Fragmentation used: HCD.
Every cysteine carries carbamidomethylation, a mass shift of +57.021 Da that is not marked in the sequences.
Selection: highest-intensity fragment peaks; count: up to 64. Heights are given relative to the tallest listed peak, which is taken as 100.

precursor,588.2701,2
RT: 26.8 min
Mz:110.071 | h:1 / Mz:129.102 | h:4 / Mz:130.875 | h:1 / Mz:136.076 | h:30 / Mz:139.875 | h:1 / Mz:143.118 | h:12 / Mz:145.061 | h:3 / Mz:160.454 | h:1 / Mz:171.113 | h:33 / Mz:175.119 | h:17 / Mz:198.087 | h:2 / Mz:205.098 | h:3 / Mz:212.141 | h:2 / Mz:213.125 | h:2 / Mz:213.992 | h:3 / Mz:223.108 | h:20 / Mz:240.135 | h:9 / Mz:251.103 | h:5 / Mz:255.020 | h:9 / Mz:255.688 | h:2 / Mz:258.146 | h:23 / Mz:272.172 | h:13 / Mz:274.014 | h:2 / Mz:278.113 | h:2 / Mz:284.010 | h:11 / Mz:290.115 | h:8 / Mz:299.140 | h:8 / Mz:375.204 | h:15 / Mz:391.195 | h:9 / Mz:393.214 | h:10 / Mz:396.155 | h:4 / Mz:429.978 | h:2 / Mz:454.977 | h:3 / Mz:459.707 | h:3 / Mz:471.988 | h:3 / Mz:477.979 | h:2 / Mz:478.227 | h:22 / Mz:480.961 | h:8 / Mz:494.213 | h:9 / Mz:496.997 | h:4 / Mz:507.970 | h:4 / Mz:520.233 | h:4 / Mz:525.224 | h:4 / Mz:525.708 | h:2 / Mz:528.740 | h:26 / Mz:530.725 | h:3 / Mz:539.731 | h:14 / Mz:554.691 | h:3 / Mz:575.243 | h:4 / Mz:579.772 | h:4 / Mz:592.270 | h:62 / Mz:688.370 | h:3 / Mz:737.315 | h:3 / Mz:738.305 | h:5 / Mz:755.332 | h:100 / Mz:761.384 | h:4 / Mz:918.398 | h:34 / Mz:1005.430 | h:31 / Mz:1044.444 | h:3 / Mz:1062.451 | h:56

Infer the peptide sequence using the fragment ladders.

Charge 2+ and m/z 588.2701 put the neutral mass of the precursor at 1174.526 Da.

y series, read from the C-terminus, starting from water plus a proton (19.018):
y1 175.119: +156.101 = R
y3 391.195: +216.076 = a gap, perhaps D + T, or E + S
y4 478.227: +87.032 = S
y5 592.270: +114.043 = N
y6 755.332: +163.062 = Y
y7 918.398: +163.066 = Y
y8 1005.430: +87.032 = S
y9 1062.451: +57.021 = G
The gap from the last y ion to the whole peptide (MH+) is 113.08, which corresponds to L/I

From a start of one proton (1.007), the b ions read from the N-terminal end:
b2 171.113: +170.106 = a gap, perhaps A + V, or G + L/I
b3 258.146: +87.033 = S

So far the sequence reads LGSYYNS[gap 216.076]R, with masses in place of the unread parts. L is written for L/I.

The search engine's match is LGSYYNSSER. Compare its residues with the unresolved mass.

- SE: calculated 216.075, observed 216.076
The peptide's calculated mass is 1174.525 Da.

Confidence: 0.99
Peaks accounted for:
  136.076 imm Y
  143.118 a2
  145.061 internal-GS
  171.113 b2
  175.119 y1
  223.108 internal-SY-CO
  240.135 b3-H2O
  251.103 internal-SY
  258.146 b3
  278.113 internal-YN
  391.195 y3
  459.707 y7++
  478.227 y4
  494.213 y8-H2O++
  575.243 y5-NH3
  592.270 y5
  738.305 y6-NH3
  755.332 y6
  918.398 y7
  1005.430 y8
  1044.444 y9-H2O
  1062.451 y9